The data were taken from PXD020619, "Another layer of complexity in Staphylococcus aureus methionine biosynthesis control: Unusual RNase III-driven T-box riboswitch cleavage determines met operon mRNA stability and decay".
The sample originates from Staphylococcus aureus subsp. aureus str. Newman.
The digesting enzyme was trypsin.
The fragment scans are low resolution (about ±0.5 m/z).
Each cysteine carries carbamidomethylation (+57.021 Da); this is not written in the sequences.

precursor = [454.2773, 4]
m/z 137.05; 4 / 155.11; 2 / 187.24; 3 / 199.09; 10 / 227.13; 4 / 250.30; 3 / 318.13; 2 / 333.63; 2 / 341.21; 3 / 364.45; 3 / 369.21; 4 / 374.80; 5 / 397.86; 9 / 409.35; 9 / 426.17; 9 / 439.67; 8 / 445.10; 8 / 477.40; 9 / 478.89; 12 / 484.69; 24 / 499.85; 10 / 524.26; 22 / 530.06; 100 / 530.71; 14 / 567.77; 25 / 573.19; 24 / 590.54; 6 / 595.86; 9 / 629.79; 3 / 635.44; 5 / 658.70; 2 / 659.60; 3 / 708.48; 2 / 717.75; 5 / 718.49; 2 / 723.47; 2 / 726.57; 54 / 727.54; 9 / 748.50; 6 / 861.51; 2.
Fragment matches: 748.50 -> y6+; 374.80 -> y6++; 861.51 -> y7+; 530.06 -> y13+++; 567.77 -> y14+++; 227.13 -> b2+; 364.45 -> b6++; 477.40 -> b8++; 341.21 -> y3-H2O+; 478.89 -> y8-H2O++; 199.09 -> a2+
Proposed peptide: IIDRTQLILEIFALR, probability 85%
PTMs: none; Chemical formula: C84H144N22O22; Mass error: -1.4 ppm; Intensity explained: 41%; Protein: GTPase HflX (hflX, A0A0H3KCH9); Protein positions: 108-122; Species: Staphylococcus aureus; Observed mass: 1813.080 Da; Residues whose order the peaks leave open: D3-Q6, E10-R15